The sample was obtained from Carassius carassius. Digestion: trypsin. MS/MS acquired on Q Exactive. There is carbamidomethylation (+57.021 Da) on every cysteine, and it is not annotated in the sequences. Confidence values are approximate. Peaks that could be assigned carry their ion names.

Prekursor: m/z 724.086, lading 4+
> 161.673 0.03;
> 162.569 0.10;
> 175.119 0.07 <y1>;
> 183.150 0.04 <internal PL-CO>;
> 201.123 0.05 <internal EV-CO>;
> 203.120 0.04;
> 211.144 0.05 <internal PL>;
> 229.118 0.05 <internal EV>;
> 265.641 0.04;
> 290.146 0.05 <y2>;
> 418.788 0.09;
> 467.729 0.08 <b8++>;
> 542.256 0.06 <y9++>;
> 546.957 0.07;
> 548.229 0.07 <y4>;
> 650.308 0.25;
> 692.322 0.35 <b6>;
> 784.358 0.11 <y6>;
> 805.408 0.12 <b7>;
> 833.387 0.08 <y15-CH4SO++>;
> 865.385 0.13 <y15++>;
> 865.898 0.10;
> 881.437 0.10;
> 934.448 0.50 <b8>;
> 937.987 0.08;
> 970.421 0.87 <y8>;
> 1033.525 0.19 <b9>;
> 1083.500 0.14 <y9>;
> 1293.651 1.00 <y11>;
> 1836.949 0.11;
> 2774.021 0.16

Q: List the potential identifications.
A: DGKDYIIEVMDSSM(ox)PLIGEHVEEDR
Estimated probability: 0.95
Other possibilities: nothing close

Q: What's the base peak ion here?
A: Peak m/z 1293.651 -> y11: the last 11 residues (PLIGEHVEEDR), charge 1+.

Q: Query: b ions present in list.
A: b6, b7, b8 and b9.

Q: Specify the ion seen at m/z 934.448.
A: mz=934.448; ion=b8; description=the first 8 residues (DGKDYIIE), charge 1+